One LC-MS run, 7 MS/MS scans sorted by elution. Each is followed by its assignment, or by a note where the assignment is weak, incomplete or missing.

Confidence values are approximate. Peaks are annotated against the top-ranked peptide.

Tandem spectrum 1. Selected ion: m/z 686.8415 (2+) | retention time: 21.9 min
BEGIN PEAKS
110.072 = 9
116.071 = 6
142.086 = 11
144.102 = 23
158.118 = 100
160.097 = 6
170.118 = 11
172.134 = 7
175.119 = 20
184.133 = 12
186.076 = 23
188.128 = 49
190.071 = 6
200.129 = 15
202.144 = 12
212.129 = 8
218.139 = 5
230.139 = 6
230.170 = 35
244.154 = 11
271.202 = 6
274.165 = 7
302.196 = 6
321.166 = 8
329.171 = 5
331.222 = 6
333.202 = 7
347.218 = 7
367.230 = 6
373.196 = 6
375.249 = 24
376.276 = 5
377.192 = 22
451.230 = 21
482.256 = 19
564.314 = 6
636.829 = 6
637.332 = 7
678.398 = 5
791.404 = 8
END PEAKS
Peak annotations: 110.072 = immonium H | 175.119 = y_1 | 230.170 = intact tag | 367.230 = b_1 | 451.230 = y_3 | 482.256 = b_2
First choice: (tmt)-HDK(succ)PDFER
Estimated probability: 40%
Could also be: n/a
Measured neutral mass: 1371.668 Da

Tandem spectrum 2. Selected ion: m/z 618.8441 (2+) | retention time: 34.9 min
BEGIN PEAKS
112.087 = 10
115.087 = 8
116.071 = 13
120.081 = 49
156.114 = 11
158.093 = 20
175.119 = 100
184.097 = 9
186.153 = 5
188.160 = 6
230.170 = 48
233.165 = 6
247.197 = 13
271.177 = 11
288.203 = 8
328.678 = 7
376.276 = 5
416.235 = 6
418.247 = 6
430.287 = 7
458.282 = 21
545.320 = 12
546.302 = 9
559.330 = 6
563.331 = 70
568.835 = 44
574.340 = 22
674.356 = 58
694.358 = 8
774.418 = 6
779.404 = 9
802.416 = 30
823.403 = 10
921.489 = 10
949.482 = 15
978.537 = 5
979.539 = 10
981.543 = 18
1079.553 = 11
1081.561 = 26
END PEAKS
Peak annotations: 112.087 = immonium R-NH3 | 120.081 = immonium F | 158.093 = y_1-NH3 | 175.119 = y_1 | 230.170 = intact tag | 271.177 = y_2-NH3 | 288.203 = y_2 | 418.247 = y_3-NH3 | 430.287 = a_1 | 458.282 = b_1 | 545.320 = y_4-H2O | 546.302 = y_4-NH3 | 559.330 = b_2 | 563.331 = y_4 | 674.356 = b_3 | 774.418 = a_4 | 779.404 = y_6 | 802.416 = b_4 | 921.489 = a_5 | 949.482 = b_5
First choice: (tmt)-K(succ)TDQFLR
Estimated probability: 90%
Could also be: n/a
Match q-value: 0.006
Protein: Ubiquinone biosynthesis protein COQ9, mitochondrial (Coq9, Q8K1Z0)
Measured neutral mass: 1235.674 Da
Order not fixed by the main ion series: none

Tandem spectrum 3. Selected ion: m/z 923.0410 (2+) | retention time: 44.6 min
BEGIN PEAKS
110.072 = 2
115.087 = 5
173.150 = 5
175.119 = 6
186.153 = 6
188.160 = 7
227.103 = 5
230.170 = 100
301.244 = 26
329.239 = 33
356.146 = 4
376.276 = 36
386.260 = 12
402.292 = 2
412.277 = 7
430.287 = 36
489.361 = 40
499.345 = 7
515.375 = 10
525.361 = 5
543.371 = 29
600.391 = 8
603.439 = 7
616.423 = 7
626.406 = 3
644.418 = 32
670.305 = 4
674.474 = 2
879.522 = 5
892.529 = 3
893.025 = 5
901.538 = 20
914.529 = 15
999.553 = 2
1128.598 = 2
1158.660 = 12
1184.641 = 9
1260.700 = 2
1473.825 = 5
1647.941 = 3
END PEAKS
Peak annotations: 227.103 = int. PE | 230.170 = intact tag | 301.244 = a_1 | 329.239 = b_1 | 356.146 = int. PEE | 376.276 = y_1 | 402.292 = a_2 | 412.277 = b_2-H2O | 430.287 = b_2 | 489.361 = y_2 | 515.375 = a_3 | 525.361 = b_3-H2O | 543.371 = b_3 | 616.423 = a_4 | 626.406 = b_4-H2O | 644.418 = b_4 | 999.553 = b_7 | 1128.598 = b_8
First choice: (tmt)-VTLTPEEEARLK(tmt) isolated at M+1
Estimated probability: 90%
Could also be: n/a
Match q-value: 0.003
Protein: L-lactate dehydrogenase A chain (Ldha, P06151)
Measured neutral mass: 1844.067 Da (M+1 peak)
Order not fixed by the main ion series: P5-E7, A9-R10

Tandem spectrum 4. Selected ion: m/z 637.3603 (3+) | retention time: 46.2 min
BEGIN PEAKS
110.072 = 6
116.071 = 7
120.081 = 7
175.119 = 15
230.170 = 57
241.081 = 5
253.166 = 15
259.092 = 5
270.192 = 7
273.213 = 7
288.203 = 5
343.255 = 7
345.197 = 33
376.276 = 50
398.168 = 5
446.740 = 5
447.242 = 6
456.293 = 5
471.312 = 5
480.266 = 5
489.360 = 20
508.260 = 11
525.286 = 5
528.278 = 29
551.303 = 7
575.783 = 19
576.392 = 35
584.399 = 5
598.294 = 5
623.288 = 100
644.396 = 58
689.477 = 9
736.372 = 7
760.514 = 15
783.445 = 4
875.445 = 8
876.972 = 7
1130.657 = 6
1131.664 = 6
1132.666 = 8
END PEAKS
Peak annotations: 230.170 = intact tag | 241.081 = int. E(me)D-H2O | 259.092 = int. E(me)D | 270.192 = int. LR | 345.197 = b_1 | 376.276 = y_1 | 446.740 = b_5++ | 447.242 = b_5++ 13C | 480.266 = a_2 | 489.360 = y_2 | 508.260 = b_2 | 528.278 = int. DLRE(me) | 575.783 = b_7++ | 576.392 = y_3 | 623.288 = b_3 | 644.396 = y_9++ | 689.477 = y_4 | 736.372 = b_4 | 760.514 = y_5 | 783.445 = y_11++ | 875.445 = b_5-NH3
First choice: (tmt)-DYDLRE(me)DAISIK(tmt)
Estimated probability: 70%
Could also be: (tmt)-DYDLRED(me)AISIK(tmt), 15%
Localization is not certain.
Protein: Nebulin (Neb, A0A571BF58)
Measured neutral mass: 1909.059 Da

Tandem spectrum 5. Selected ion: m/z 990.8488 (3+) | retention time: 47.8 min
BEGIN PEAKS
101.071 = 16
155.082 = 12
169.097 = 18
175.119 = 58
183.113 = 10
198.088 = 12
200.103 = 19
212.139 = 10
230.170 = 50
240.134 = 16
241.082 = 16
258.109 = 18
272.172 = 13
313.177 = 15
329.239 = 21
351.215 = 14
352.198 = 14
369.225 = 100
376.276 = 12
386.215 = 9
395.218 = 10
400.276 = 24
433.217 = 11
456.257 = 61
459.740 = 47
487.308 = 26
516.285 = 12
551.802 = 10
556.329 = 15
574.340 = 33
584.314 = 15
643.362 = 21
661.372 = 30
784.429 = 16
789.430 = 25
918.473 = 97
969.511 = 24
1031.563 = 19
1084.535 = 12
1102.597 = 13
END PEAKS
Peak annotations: 101.071 = immonium Q | 155.082 = int. GP | 169.097 = int. PA | 175.119 = y_1 | 200.103 = int. AQ | 230.170 = intact tag | 240.134 = int. PAA | 258.109 = int. QE | 272.172 = y_2 | 329.239 = b_1 | 351.215 = y_3-H2O | 352.198 = y_3-NH3 | 369.225 = y_3 | 400.276 = b_2 | 456.257 = y_4 | 487.308 = b_3 | 556.329 = b_4-H2O | 574.340 = b_4 | 584.314 = y_5 | 643.362 = b_5-H2O | 661.372 = b_5 | 784.429 = y_7 | 789.430 = b_6 | 918.473 = b_7 | 969.511 = y_9 | 1031.563 = b_8 | 1084.535 = y_10 | 1102.597 = b_9
First choice: (tmt)-VASSSQELAQVGPAAM(ox)LN(deam)GQSLQSPPR isolated at M+1
Estimated probability: 90%
Could also be: n/a
Protein: Synaptopodin 2-like protein (Synpo2l, Q8BWB1)
Measured neutral mass: 2969.525 Da (M+1 peak)
Order not fixed by the main ion series: Q10-L17, G19-Q20, S21-L22

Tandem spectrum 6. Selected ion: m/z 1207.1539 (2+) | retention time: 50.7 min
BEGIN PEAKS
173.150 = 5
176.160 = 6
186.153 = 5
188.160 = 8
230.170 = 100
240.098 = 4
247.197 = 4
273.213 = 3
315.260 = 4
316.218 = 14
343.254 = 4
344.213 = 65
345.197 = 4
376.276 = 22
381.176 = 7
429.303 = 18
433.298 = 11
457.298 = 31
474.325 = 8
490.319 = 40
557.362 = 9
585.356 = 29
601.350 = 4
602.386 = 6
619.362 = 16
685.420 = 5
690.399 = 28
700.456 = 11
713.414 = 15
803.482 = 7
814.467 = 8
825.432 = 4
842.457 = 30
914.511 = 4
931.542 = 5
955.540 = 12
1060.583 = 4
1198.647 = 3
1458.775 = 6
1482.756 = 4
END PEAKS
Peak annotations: 230.170 = intact tag | 316.218 = a_1 | 344.213 = b_1 | 376.276 = y_1 | 429.303 = a_2 | 433.298 = y_2 | 457.298 = b_2 | 490.319 = y_3 | 557.362 = a_3 | 585.356 = b_3 | 601.350 = y_4-H2O | 619.362 = y_4 | 685.420 = a_4 | 690.399 = y_5 | 713.414 = b_4 | 803.482 = y_6 | 814.467 = a_5 | 825.432 = b_5-NH3 | 842.457 = b_5 | 914.511 = y_7-NH3 | 931.542 = y_7 | 955.540 = b_6 | 1060.583 = y_8 | 1198.647 = precursor-NH3++ | 1458.775 = y_12 | 1482.756 = b_11
First choice: (tmt)-NLQQEISD(-h2o)LTEQIAEGGK(tmt)
Estimated probability: 65%
Could also be: (tmt)-NLQQEIS(-h2o)DLTEQIAEGGK(tmt), 15%; (tmt)-NLQQEISDLT(-h2o)EQIAEGGK(tmt), 10%
Localization is not certain.
Measured neutral mass: 2412.293 Da

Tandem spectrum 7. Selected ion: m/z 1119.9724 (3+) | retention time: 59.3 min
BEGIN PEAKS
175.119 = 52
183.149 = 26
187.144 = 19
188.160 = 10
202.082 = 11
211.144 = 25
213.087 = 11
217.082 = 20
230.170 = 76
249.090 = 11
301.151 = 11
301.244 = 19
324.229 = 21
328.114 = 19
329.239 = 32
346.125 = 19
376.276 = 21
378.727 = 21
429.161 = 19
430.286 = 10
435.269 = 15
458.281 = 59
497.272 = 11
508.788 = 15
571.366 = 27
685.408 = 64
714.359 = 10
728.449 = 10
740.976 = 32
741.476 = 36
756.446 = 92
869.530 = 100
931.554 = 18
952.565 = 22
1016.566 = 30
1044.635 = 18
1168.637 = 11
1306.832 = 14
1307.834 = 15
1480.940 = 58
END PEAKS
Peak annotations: 175.119 = y_1 | 183.149 = int. PI-CO | 202.082 = int. SN | 211.144 = int. PI | 217.082 = int. TD | 230.170 = intact tag | 249.090 = int. M(ox)T | 301.151 = int. SNV | 301.244 = a_1 | 324.229 = int. PIL | 328.114 = int. TDE-H2O | 329.239 = b_1 | 346.125 = int. TDE | 430.286 = a_2 | 458.281 = b_2 | 571.366 = b_3 | 685.408 = b_4 | 728.449 = a_5 | 740.976 = y_11++ | 741.476 = y_11++ 13C | 756.446 = b_5 | 869.530 = b_6 | 931.554 = y_6 | 952.565 = b_7-CH4SO | 1016.566 = b_7 | 1044.635 = y_7 | 1168.637 = b_9-CH4SO | 1480.940 = y_11
First choice: (tmt)-VELNALM(ox)TDETISNVPILILGNK(tmt)IDR isolated at M+2
Estimated probability: 90%
Could also be: n/a
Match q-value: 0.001
Protein: Small COPII coat GTPase SAR1A (Sar1a, P36536)
Measured neutral mass: 3356.895 Da (M+2 peak)
Order not fixed by the main ion series: T8-V15, P16-I19, G21-D25

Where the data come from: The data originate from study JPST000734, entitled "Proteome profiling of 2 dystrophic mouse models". Species: Mus musculus. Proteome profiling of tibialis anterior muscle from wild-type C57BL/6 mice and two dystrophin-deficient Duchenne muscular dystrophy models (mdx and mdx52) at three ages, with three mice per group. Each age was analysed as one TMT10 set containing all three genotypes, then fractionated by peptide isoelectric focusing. Recorded for this sample: strain: C57BL/6 background; material: tibialis anterior muscle; health: mixed: healthy and Duchenne muscular dystrophy models; time: 80 weeks of age; multiplexed genotypes: wild type, mdx, mdx52 (3 mice each); fraction: IEF fraction 35. Peptides were produced with trypsin as the protease. Recorded with HCD fragmentation (instrument: Q Exactive).